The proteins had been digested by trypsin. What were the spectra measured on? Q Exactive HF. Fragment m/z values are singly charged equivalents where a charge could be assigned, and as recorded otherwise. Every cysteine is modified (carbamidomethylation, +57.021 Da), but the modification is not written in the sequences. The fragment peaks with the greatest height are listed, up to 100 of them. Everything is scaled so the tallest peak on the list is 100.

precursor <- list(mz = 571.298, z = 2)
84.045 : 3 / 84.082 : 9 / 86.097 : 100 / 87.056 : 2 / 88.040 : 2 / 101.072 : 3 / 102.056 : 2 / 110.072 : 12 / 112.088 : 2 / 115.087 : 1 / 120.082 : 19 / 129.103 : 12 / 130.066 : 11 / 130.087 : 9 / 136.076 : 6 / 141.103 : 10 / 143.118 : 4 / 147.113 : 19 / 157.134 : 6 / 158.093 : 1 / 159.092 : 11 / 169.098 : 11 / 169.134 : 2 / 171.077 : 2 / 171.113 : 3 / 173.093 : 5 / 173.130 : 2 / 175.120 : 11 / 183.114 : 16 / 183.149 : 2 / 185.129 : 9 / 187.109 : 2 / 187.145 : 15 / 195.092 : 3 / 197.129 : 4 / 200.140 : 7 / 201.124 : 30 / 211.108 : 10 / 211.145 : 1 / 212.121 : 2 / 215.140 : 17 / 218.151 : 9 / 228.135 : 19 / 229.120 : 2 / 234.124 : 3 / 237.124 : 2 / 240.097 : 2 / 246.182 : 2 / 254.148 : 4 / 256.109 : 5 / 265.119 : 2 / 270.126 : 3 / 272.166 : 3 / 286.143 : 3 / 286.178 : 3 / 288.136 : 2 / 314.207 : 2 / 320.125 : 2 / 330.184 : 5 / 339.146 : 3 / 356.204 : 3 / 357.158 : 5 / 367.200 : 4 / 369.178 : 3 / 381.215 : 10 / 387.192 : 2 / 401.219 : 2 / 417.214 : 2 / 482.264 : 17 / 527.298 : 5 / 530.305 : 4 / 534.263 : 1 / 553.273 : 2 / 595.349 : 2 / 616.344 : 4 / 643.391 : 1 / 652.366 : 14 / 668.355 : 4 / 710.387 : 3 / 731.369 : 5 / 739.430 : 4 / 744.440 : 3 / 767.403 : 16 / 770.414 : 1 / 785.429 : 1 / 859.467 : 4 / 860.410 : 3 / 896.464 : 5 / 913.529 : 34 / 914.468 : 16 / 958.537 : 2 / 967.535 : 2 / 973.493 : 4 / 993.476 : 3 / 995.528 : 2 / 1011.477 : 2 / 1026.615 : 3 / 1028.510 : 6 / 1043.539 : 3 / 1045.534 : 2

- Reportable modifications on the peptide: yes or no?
  No, there is none to report.

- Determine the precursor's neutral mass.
  Multiplying (m/z − 1.00728) by 2 gives a neutral mass of 1140.581 Da.

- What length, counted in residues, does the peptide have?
  The peptide has 10 residues.

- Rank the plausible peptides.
  - LNFDGITYAK: 0.99

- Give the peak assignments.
  84.082 is K-NH3 immonium | 86.097 is L/I immonium | 87.056 is N immonium | 88.040 is D immonium | 120.082 is F immonium | 129.103 is y(1)-H2O+ | 130.087 is y(1)-NH3+ | 136.076 is Y immonium | 143.118 is internal GI-CO | 147.113 is y(1)+ | 171.113 is internal GI | 187.145 is internal IT-CO | 197.129 is internal IT-H2O | 200.140 is a(2)+ | 201.124 is y(2)-NH3+ | 211.108 is b(2)-NH3+ | 215.140 is internal IT | 218.151 is y(2)+ | 228.135 is b(2)+ | 237.124 is internal TY-CO | 265.119 is internal TY | 286.143 is internal DGI | 320.125 is internal FDG | 381.215 is y(3)+ | 387.192 is internal DGIT | 482.264 is y(4)+ | 595.349 is y(5)+ | 652.366 is y(6)+ | 767.403 is y(7)+ | 896.464 is y(8)-H2O+ | 914.468 is y(8)+ | 1011.477 is y(9)-NH3+ | 1028.510 is y(9)+

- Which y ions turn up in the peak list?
  y1, y2, y3, y4, y5, y6, y7, y8 and y9.

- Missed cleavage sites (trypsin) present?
  None present.

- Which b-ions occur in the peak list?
  b2.